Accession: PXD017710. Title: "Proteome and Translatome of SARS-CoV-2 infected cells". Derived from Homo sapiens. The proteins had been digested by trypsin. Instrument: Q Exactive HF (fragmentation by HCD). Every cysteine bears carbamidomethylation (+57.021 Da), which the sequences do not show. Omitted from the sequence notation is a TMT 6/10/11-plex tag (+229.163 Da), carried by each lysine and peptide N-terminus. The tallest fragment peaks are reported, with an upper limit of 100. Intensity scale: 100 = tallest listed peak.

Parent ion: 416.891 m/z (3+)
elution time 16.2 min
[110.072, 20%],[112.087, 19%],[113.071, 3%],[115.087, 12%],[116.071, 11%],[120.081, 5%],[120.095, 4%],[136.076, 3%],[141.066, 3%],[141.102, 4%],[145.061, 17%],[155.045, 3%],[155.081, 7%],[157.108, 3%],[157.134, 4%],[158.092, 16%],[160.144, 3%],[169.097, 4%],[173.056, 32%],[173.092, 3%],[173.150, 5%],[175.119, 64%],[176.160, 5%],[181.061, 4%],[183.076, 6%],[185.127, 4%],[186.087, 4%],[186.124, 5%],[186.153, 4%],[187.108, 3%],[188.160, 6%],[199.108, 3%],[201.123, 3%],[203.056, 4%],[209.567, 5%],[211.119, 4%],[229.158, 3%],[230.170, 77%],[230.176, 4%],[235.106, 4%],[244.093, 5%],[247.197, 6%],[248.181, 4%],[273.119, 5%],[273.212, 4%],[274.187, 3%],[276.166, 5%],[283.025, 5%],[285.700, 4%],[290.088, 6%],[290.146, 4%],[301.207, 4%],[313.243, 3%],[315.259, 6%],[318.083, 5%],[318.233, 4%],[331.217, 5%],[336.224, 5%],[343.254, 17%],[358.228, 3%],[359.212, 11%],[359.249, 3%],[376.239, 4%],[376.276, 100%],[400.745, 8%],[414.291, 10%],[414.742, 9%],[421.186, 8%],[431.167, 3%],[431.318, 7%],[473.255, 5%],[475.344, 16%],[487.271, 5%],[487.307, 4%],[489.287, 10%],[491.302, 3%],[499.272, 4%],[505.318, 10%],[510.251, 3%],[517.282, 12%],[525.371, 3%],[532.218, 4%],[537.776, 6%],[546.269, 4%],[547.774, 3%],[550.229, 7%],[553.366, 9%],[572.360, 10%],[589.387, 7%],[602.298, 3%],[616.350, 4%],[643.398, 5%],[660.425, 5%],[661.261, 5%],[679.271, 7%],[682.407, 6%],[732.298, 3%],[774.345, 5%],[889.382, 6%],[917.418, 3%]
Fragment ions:
| m/z | ion |
|---|---|
| 112.087 | immonium R-17 |
| 157.108 | y1-18 |
| 158.092 | y1-17 |
| 175.119 | y1 |
| 230.170 | cleaved tag |
| 273.119 | y2-17 |
| 285.700 | b3^2 |
| 290.146 | y2 |
| 315.259 | a1 |
| 343.254 | b1 |
| 414.291 | b2 |
| 414.742 | b5^2 |
| 421.186 | y3 |
| 532.218 | y4-18 |
| 537.776 | b7^2 |
| 550.229 | y4 |
| 553.366 | b3-17 |
| 661.261 | y5-18 |
| 679.271 | y5 |
| 682.407 | b4-17 |
| 889.382 | y7-17 |
Matches:
  LAREEMDR	near certain, 99%
Modifications: only the fixed ones
Calculated mass: 1247.6495 Da
Explained intensity: 35%
Cleavages seen: 7 of 7
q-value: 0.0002
Protein's organism: Homo sapiens
Stretches of unproven order: none